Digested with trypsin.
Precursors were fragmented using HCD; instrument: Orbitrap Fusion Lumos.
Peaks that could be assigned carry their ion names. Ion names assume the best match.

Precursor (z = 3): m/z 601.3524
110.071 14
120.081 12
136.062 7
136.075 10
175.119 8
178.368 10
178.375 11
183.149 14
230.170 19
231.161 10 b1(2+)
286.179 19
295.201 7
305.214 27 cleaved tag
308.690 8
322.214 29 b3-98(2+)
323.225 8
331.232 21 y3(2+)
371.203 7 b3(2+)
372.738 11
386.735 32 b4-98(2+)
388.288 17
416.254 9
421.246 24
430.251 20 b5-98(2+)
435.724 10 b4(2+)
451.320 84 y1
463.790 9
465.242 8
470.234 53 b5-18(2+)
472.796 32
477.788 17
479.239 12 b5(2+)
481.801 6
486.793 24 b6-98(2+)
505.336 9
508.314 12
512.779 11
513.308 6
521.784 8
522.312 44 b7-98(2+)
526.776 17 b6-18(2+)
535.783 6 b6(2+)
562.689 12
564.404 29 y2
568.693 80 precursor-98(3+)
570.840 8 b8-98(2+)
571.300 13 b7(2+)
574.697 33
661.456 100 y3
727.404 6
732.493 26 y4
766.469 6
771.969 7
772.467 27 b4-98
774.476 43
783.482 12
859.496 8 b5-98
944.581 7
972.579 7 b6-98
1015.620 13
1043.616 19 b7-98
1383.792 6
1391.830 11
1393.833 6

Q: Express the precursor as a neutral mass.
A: The expression (m/z − 1.00728) × 3 evaluates to 1801.035 Da.

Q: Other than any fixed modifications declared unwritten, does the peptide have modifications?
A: Modified: yes (a TMTpro tag on the N-terminus, phosphorylation on S3 and a TMTpro tag on K10).

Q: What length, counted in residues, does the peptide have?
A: 10 amino acid residues.

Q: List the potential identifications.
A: (tmtpro)-RLS(ph)ESLAPIK(tmtpro), 99%